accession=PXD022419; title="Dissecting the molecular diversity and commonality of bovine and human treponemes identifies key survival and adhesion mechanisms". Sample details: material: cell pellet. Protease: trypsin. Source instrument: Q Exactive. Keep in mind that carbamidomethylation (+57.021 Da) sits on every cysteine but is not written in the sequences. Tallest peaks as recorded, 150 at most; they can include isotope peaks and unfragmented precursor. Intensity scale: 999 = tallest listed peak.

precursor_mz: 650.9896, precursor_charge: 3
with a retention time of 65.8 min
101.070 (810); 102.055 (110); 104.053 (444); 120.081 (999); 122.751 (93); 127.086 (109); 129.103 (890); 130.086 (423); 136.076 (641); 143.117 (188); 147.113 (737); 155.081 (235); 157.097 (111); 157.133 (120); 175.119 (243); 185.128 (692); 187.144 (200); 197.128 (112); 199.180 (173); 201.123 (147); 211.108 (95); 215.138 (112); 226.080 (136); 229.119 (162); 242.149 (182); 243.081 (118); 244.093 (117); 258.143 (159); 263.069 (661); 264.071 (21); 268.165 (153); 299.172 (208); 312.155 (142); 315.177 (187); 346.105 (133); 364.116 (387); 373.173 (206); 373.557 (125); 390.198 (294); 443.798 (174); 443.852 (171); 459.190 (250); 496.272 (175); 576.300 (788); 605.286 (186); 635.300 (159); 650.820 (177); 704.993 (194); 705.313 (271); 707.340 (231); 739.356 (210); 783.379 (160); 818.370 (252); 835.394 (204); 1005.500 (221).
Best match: M[Oxidation]DTLLDIQGLQMSVNEK (99%)
Modified residues: oxidation on M1; Explained intensity: 52%; Backbone bonds with an ion: 9 of 16; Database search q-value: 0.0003; Source protein: Component of SufBCD complex, ATP-binding component of ABC superfamily (sufC, A0A0B7GTI4); Residues whose order the peaks leave open: M1-D2, L4-D6, I7-Q8, G9-L10, S13-V14, N15-E16
Explained peaks: 147.11 = y1 +K | 390.20 = y3 +NE | 576.30 = y5 +SV | 707.34 = y6 +M | 835.39 = y7 +Q | 1005.50 = y9 +GL | 263.07 = b2 +M[Oxidation]D | 364.12 = b3 +T | 705.31 = b6 +LLD | 129.10 = y1-H2O | 130.09 = y1-NH3 | 258.14 = y2-H2O | 373.17 = y3-NH3 | 818.37 = y7-NH3 | 346.11 = b3-H2O | 459.19 = b4-H2O | 299.17 = IQG internal | 101.07 = imm Q | 102.06 = imm E | 104.05 = imm M | 264.07 = b2 isotope